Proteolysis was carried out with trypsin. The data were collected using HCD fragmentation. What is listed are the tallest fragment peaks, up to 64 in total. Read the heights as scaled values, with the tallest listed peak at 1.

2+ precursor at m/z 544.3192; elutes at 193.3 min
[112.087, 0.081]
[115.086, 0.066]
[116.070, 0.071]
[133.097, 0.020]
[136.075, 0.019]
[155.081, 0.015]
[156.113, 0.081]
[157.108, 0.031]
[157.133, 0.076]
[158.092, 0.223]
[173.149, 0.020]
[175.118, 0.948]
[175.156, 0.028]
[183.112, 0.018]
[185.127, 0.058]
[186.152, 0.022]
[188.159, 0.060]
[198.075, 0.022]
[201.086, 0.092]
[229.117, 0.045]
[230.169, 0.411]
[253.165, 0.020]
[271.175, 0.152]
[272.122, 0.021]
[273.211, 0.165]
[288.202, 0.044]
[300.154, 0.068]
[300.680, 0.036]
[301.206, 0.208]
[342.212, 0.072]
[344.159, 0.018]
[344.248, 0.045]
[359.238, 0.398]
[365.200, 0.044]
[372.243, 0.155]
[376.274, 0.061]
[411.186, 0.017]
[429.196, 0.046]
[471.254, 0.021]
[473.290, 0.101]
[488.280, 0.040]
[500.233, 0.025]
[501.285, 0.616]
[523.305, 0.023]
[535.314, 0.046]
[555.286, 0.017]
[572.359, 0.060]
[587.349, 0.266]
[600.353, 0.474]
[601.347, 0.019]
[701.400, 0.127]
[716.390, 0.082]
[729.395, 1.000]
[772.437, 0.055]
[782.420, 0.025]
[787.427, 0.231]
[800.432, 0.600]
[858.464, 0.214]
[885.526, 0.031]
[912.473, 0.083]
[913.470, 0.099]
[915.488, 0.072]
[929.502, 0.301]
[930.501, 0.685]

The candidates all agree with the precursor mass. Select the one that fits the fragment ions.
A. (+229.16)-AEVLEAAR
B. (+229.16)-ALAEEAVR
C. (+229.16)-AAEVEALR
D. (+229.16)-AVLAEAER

Which one? C, (+229.16)-AAEVEALR. Tally of matched b and y ions: 3 for A, 3 for B, 13 for C and 3 for D.

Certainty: almost certain
Matched peaks: 175.118 (y1); 288.202 (y2); 359.238 (y3); 488.280 (y4); 587.349 (y5); 716.390 (y6); 787.427 (y7); 301.206 (b1); 372.243 (b2); 501.285 (b3); 600.353 (b4); 729.395 (b5); 800.432 (b6); 157.108 (y1-H2O); 158.092 (y1-NH3); 271.175 (y2-NH3); 342.212 (y3-NH3); 471.254 (y4-NH3); 782.420 (b6-H2O); 273.211 (a1); 344.248 (a2); 473.290 (a3); 572.359 (a4); 701.400 (a5); 772.437 (a6); 535.314 (precursor-H2O^2+); 157.133 (internal-AL-CO); 185.127 (internal-AL); 201.086 (internal-AE); 229.117 (internal-EV); 300.154 (internal-AEV); 429.196 (internal-AEVE); 112.087 (R-NH3 immonium); 230.169 (intact tag)